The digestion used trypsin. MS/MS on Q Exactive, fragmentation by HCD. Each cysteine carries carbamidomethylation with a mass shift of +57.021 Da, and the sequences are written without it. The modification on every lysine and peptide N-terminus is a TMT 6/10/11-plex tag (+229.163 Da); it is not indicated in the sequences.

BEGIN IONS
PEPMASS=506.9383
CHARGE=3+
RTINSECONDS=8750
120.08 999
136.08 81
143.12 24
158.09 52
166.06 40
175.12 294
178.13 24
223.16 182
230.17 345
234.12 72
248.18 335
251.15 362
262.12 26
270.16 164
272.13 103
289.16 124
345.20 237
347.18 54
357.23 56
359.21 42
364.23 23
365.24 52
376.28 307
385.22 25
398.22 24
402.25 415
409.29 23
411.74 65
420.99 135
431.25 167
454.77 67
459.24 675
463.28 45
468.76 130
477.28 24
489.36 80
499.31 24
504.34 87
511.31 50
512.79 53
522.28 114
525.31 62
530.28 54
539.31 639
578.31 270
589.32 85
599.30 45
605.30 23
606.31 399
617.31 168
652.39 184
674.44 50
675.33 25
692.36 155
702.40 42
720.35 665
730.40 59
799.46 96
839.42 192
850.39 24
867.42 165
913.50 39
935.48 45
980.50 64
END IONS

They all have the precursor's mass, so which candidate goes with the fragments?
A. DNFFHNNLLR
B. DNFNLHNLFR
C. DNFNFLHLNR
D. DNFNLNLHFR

C, that is, DNFNFLHLNR.

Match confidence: 99%
Assignments:
Imm-F: 120.08
b2: 459.24
b4: 720.35
y4: 539.31
y3: 402.25
b3: 606.31
internal-LH: 251.15
tag ion: 230.17
y1: 175.12
a3: 578.31
b1: 345.20
a5: 839.42
y5: 652.39
internal-LH-28: 223.16
a2: 431.25
b5: 867.42
y4^2: 270.16
a4: 692.36
y2: 289.16
y4-17: 522.28
y2-17: 272.13
y6: 799.46
internal-NF-28: 234.12
b6: 980.50
y1-17: 158.09
internal-FLHL: 511.31
y7: 913.50
internal-NF: 262.12
y3-17: 385.22
internal-FLH: 398.22
b5-17: 850.39
internal-LHL: 364.23